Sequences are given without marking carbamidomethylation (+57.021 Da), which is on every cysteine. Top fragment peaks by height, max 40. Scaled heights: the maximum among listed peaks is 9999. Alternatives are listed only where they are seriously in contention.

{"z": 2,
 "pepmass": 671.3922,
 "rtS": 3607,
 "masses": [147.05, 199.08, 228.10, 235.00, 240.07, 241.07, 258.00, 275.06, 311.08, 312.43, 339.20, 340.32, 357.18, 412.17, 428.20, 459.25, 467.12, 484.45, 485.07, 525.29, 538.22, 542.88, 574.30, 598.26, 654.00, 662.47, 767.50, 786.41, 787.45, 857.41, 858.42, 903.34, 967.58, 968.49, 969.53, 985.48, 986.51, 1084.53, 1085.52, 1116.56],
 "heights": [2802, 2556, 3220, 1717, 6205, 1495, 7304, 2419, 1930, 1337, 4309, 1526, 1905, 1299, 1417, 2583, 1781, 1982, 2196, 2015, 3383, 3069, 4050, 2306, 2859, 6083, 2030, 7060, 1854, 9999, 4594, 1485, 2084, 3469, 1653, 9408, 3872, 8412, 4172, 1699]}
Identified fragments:
147.05 y1 +K
275.06 y2 +K
459.25 y4 +AL
574.30 y5 +D
786.41 y7 +LV
857.41 y8 +A
985.48 y9 +Q
1084.53 y10 +V
542.88 y10++
258.00 b2 +EQ
357.18 b3 +V
485.07 b4 +Q
967.58 y9-H2O
968.49 y9-NH3
240.07 b2-H2O
467.12 b4-H2O
538.22 b5-H2O
662.47 parent-H2O++
787.45 y7 iso1
858.42 y8 iso1
969.53 y9-NH3 iso1
986.51 y9 iso1
1085.52 y10 iso1
Peptide call: EQVQALVDALKK (confidence 99%)
Modifications: none; Formula: C59H104N16O19; Matched intensity: 74%; Organism: Filifactor alocis; Residues whose order the peaks leave open: E1-Q2, L6-V7, A9-L10

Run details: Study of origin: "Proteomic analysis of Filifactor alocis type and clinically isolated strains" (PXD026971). The sample was prepared from Filifactor alocis. Conditions of this sample: material: cells; medium: fastidious anaerobe agar; time: 3 days; extract: tryptic digest (PreOmics iST). For digestion, trypsin was used. The peptide ions were fragmented by HCD; the mass spectrometer was Orbitrap Fusion. Fragment m/z values are accurate only to about 0.5.